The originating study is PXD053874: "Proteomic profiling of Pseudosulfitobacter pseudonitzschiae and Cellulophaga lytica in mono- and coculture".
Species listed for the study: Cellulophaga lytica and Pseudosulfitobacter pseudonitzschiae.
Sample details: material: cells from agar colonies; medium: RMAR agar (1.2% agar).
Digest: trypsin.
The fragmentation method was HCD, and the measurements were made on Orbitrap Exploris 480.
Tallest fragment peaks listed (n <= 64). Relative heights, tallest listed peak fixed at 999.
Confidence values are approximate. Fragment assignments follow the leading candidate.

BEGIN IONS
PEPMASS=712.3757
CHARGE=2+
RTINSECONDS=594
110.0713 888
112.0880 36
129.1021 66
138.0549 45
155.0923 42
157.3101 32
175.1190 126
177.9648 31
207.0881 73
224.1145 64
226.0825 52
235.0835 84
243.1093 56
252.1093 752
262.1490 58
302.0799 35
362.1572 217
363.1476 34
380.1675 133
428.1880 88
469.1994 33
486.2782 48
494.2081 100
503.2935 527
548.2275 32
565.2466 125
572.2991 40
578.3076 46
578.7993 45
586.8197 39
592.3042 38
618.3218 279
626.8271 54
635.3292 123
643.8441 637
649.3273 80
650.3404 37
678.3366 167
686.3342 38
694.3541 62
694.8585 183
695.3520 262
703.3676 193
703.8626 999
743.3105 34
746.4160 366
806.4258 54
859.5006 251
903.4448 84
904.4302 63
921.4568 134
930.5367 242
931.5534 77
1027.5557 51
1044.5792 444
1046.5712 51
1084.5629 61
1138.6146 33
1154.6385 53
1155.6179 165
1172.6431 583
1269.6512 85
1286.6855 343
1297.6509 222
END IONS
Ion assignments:
  175.12 y1
  262.15 y2
  503.29 y4
  618.32 y5
  746.42 y6
  859.50 y7
  930.54 y8
  1044.58 y9
  1172.64 y10
  586.82 y10^2
  1286.69 y11
  643.84 y11^2
  252.11 b2
  380.17 b3
  494.21 b4
  565.25 b5
  678.34 b6
  806.43 b7
  921.46 b8
  1027.56 y9-17
  1155.62 y10-17
  578.31 y10-17^2
  1269.65 y11-17
  635.33 y11-17^2
  235.08 b2-17
  362.16 b3-18
  903.44 b8-18
  904.43 b8-17
  224.11 a2
  650.34 a6
  703.37 precursor-18^2
  703.86 precursor-17^2
  243.11 internal NQ
  428.19 internal NQNA
  110.07 H immonium
  112.09 R-17 immonium
Possible peptides:
- HNQNAIKDQLSR (confidence 99%)
Modified residues: none | Formula: C58H98N22O20 | Calculated mass: 1422.7328 Da | Precursor error: +2.9 ppm | Share of listed intensity explained: 82% | Bond coverage: 10 of 11 | Organism: Cellulophaga lytica | Stretches of unproven order: Q9-L10